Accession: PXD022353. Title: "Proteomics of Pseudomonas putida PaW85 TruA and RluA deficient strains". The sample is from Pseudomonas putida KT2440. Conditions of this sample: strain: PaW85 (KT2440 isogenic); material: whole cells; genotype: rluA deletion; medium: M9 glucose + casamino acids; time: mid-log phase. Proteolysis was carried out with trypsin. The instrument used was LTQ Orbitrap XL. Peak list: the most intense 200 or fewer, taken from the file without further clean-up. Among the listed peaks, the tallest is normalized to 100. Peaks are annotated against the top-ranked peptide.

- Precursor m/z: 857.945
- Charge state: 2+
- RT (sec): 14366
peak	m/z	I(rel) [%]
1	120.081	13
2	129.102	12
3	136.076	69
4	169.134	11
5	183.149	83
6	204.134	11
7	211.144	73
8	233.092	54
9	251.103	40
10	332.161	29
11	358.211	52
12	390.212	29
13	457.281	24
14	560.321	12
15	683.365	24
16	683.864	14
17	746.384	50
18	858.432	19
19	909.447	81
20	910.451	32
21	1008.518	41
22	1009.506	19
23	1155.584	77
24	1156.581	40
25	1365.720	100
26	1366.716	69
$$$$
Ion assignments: y_12 at 1365.720 | internal-PL-CO at 183.149 | y_8 at 909.447 | internal-PL at 211.144 | y_12 iso1 at 1366.716 | imm. Y at 136.076 | b_2-H2O at 233.092 | internal-PLF at 358.211 | y_7 at 746.384 | y_9 at 1008.518 | b_2 at 251.103 | y_8 iso1 at 910.451 | y_3 at 390.212 | b_3-H2O at 332.161 | internal-VPLF at 457.281 | y_12²⁺ at 683.365 | y_12²⁺ iso1 at 683.864 | imm. F at 120.081 | y_1-H2O at 129.102 | y_5 at 560.321 | y_2 at 204.134
What it could be:
  YSVPLFVYGEGLWGK (confidence 99%)
Mods: none
Chemical formula: C85H119N17O21
Calculated mass: 1713.8766 Da
Matched intensity: 85%
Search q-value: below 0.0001
Species: Pseudomonas putida
Observed mass: 1713.875 Da
Order taken from the database: Y1-S2, P4-F6, G9-E10, G11-L12, G14-K15